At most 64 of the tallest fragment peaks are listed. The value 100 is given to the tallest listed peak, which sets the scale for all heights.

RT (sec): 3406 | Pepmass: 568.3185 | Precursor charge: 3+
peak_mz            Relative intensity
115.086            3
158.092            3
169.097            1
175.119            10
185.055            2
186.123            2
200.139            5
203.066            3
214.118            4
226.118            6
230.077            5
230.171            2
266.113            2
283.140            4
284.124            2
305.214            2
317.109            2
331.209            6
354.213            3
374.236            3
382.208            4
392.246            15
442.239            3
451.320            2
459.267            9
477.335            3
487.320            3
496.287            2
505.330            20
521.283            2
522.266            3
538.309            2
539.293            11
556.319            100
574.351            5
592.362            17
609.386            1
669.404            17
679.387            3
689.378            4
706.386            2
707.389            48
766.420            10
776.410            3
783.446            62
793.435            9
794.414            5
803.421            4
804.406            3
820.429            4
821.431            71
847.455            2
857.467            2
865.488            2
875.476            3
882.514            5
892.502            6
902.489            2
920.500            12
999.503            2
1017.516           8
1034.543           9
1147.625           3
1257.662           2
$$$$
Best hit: (+304.21)-SLSDNVNLPQGVR
Conf.: secure, 99%
Also possible: n/a
Modified residues: a TMTpro tag on the N-terminus
Monoisotopic mass: 1701.9334 Da
Matched intensity: 89%
Bond coverage: 11 of 12
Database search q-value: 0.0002
Organism: Rattus norvegicus
Neutral mass: 1701.934 Da
Order not shown by the fragments: G11-V12
Assigned peaks: 158.092: y1-NH3+ | 175.119: y1+ | 185.055: SD-H2O internal | 186.123: NV-CO internal | 203.066: SD internal | 214.118: NV internal | 226.118: PQ internal | 230.077: DN internal | 283.140: PQG internal | 305.214: cleaved tag | 317.109: SDN internal | 331.209: y3+ | 382.208: PQGV internal | 392.246: b1+ | 442.239: y4-NH3+ | 459.267: y4+ | 477.335: a2+ | 487.320: b2-H2O+ | 505.330: b2+ | 539.293: y5-NH3+ | 556.319: y5+ | 574.351: b3-H2O+ | 592.362: b3+ | 669.404: y6+ | 689.378: b4-H2O+ | 707.389: b4+ | 766.420: y7-NH3+ | 783.446: y7+ | 793.435: a5+ | 803.421: b5-H2O+ | 804.406: b5-NH3+ | 821.431: b5+ | 865.488: y8-NH3+ | 882.514: y8+ | 892.502: a6+ | 902.489: b6-H2O+ | 920.500: b6+ | 1017.516: b7-NH3+ | 1034.543: b7+ | 1147.625: b8+

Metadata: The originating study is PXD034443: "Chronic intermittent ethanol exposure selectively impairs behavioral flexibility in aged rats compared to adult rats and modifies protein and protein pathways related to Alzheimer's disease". Biological source: Rattus norvegicus. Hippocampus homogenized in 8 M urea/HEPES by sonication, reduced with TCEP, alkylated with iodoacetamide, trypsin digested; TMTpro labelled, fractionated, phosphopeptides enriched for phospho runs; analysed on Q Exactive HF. Sample conditions: material: hippocampus; time: young adult (8 weeks old at start); tmt mix: ethanol gavage and water gavage rats; fraction: 23. The enzyme used for digestion was trypsin. Source instrument: Q Exactive HF.